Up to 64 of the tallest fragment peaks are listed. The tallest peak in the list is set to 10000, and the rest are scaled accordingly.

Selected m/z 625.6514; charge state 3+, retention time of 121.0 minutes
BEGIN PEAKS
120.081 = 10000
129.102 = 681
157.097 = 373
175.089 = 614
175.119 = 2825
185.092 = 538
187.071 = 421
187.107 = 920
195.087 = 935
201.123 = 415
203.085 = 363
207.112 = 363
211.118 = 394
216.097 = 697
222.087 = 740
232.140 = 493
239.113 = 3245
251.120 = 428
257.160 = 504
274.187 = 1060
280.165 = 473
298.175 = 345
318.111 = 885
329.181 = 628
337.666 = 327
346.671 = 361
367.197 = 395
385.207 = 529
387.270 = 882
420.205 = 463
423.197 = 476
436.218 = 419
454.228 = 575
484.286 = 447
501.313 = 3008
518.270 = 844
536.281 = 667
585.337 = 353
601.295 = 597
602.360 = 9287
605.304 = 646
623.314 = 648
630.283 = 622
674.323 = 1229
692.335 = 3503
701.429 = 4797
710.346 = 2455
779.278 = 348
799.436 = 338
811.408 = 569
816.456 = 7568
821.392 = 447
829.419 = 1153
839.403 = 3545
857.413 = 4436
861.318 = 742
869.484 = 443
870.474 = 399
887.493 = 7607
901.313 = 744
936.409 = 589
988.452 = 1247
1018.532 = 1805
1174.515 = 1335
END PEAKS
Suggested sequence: THPSISSFMADVTNLVR
Est. probability: 0.99
Matched intensity: 87%
Backbone bonds with an ion: 14 of 16
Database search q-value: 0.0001
Observed mass: 1873.932 Da
Residues whose order the peaks leave open: T1-H2, P3-S4
Fragment ions:
175.119,y1
274.187,y2
387.270,y3
501.313,y4
602.360,y5
701.429,y6
816.456,y7
887.493,y8
1018.532,y9
239.113,b2
423.197,b4
536.281,b5
623.314,b6
710.346,b7
857.413,b8
988.452,b9
1174.515,b11
257.160,y2-NH3
484.286,y4-NH3
585.337,y5-NH3
799.436,y7-NH3
869.484,y8-H2O
870.474,y8-NH3
518.270,b5-H2O
605.304,b6-H2O
692.335,b7-H2O
346.671,b7-H2O 2+
839.403,b8-H2O
420.205,b8-H2O 2+
211.118,a2
829.419,a8
157.097,int(PS-CO)
175.089,int(MA-CO)
185.092,int(PS)
187.071,int(AD)
201.123,int(SI)
203.085,int(MA)
216.097,int(TN)
280.165,int(PSI-H2O)
298.175,int(PSI)
318.111,int(MAD)
329.181,int(TNL)
385.207,int(PSIS)
120.081,imm F

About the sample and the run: The sample is from Marchantia polymorpha. The digestion used trypsin. Mass spectrometer Orbitrap Exploris 480, fragmentation HCD.